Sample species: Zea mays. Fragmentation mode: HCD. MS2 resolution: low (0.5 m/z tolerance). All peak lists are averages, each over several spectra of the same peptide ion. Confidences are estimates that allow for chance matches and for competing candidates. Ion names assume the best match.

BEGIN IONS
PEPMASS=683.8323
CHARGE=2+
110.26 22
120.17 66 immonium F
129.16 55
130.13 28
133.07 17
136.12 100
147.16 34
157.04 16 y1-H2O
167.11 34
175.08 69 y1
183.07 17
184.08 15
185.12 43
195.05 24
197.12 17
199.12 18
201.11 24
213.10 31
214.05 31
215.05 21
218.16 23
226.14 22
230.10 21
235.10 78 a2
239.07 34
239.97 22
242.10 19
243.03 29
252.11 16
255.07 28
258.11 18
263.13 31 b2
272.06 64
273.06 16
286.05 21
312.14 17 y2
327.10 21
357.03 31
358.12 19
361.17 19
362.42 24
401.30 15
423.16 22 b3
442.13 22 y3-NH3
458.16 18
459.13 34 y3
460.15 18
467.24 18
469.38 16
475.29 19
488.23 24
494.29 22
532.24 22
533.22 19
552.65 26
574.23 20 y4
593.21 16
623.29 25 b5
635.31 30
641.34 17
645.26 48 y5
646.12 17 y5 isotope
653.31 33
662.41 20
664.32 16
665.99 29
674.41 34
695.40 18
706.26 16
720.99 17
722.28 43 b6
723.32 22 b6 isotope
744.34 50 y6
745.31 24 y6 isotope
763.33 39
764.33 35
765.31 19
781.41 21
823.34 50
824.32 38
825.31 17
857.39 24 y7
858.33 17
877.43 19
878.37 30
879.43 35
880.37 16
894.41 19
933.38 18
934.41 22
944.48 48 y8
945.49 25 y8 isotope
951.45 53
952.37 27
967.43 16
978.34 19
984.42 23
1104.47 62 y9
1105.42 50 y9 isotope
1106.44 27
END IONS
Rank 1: YVC[Carbamidomethyl]SLVADFHR
How sure: very strong, 99%
Formula: C61H91N17O17S
Intensity explained: 29%
Bond coverage: 9 of 10
Order not shown by the fragments: Y1-V2